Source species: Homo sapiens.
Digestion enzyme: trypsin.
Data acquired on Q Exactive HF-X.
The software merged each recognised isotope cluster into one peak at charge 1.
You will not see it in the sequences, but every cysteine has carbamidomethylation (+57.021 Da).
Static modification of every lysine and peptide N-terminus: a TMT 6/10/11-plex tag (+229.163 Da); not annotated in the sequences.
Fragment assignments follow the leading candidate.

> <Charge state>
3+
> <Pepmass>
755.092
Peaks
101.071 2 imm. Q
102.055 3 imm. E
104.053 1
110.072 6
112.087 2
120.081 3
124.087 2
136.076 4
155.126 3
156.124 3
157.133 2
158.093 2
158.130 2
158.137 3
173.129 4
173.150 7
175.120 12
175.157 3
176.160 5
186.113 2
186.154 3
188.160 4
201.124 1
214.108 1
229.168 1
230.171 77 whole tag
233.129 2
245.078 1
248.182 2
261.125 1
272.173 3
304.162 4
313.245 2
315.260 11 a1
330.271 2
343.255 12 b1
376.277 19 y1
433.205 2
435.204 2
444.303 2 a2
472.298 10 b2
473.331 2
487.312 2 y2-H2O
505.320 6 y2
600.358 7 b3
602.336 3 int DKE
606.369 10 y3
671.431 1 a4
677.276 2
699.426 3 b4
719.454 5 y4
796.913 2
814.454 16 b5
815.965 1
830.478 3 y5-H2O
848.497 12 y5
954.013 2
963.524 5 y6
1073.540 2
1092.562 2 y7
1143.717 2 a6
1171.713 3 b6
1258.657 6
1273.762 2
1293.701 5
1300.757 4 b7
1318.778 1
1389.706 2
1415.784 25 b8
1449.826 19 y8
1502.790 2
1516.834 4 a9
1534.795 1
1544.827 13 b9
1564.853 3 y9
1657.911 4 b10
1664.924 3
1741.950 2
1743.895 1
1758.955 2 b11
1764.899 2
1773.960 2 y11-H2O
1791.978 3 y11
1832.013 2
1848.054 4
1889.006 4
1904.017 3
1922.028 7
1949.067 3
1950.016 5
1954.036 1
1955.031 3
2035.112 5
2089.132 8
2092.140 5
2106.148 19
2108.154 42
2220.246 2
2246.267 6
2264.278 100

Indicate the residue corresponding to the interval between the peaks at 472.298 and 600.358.
The peaks are 128.060 apart, matching glutamine (Q) with residue mass 128.059.

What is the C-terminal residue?
The residue is lysine (K).

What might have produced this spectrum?
* IEQVDKEDEITEK	secure, 99%

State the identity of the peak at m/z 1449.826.
At m/z 1449.826 the ion is y8, which denotes the last 8 residues (KEDEITEK), charge 1+.

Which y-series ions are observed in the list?
y1, y2, y3, y4, y5, y6, y7, y8, y9 and y11.